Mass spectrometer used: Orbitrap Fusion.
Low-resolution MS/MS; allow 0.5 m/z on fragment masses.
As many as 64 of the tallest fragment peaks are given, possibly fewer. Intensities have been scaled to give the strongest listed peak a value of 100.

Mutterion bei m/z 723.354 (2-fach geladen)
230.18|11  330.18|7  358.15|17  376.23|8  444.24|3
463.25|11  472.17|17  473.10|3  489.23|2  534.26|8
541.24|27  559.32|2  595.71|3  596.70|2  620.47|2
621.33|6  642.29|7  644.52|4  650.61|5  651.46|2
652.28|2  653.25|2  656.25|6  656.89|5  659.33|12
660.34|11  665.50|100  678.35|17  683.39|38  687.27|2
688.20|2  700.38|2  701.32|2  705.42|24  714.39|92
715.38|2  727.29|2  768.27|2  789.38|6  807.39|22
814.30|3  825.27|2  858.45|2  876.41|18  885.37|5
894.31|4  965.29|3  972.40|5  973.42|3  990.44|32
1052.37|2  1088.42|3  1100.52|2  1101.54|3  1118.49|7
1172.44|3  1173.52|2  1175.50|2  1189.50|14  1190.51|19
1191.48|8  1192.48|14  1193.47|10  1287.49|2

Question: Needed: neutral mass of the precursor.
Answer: 1444.693 Da, i.e. (m/z − 1.00728) × 2.

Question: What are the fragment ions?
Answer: {"376.23": "y(1)", "463.25": "y(2)", "534.26": "y(3)", "678.35": "y(5)", "807.39": "y(6)", "1088.42": "y(8)", "358.15": "b(1)", "472.17": "b(2)", "768.27": "b(4)", "825.27": "b(5)", "789.38": "y(6)-H2O", "876.41": "y(7)-H3PO4", "990.44": "y(8)-H3PO4", "541.24": "b(3)-H3PO4", "727.29": "b(5)-H3PO4", "814.30": "b(6)-H3PO4", "894.31": "b(6)-H2O", "885.37": "b(7)-H3PO4", "965.29": "b(7)-H2O", "972.40": "b(8)-H3PO4", "1052.37": "b(8)-H2O", "330.18": "a(1)", "444.24": "a(2)", "714.39": "parent-H2O++", "473.10": "b(2) M+1", "973.42": "b(8)-H3PO4 M+1"}

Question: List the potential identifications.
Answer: [TMT6plex]-QNS[Phospho]EGSASK[TMT6plex]
Match probability: 99%

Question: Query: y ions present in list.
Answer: y1, y2, y3, y5, y6 and y8.

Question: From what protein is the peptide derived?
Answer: ERBB receptor feedback inhibitor 1 (ERRFI1, Q9UJM3), residues 367 to 375.

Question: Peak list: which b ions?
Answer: b1, b2, b4 and b5.